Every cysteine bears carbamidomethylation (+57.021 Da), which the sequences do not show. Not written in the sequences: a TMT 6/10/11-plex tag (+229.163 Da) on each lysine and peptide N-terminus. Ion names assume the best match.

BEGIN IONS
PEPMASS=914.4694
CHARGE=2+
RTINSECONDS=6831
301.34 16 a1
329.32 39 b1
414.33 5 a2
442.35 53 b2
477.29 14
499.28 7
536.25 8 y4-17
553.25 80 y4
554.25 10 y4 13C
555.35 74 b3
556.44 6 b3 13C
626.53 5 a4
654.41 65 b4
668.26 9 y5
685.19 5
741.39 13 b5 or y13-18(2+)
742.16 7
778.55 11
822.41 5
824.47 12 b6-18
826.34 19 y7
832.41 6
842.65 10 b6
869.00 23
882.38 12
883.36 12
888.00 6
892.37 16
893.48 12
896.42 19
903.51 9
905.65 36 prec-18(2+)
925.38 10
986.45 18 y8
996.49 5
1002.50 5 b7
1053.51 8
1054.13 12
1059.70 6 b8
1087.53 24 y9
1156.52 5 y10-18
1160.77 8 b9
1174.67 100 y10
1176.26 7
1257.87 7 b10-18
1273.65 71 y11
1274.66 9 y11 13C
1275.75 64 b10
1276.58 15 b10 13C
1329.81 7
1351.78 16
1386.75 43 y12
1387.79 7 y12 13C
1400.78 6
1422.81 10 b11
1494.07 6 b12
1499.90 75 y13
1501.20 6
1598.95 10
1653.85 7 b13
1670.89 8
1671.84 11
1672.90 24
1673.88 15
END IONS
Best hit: VLLVSTCGTDFACR, high
Mods: only the fixed ones; Chemical formula: C75[13C]4H131N20[15N]O24S2; Calculated monoisotopic mass: 1826.9222 Da; Mass error: +1.1 ppm; Explained intensity: 75%; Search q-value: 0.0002; Stretches of unproven order: none

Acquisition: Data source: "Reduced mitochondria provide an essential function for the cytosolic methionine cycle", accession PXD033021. The sample was prepared from Paratrimastix pyriformis. Experimental condition: material: cells; tmt channels: differential centrifugation subcellular fractions (LOPIT). The proteins underwent trypsin digestion. The spectra come from Orbitrap Fusion, and fragmentation was by CID. Fragment tolerance: 0.5 m/z.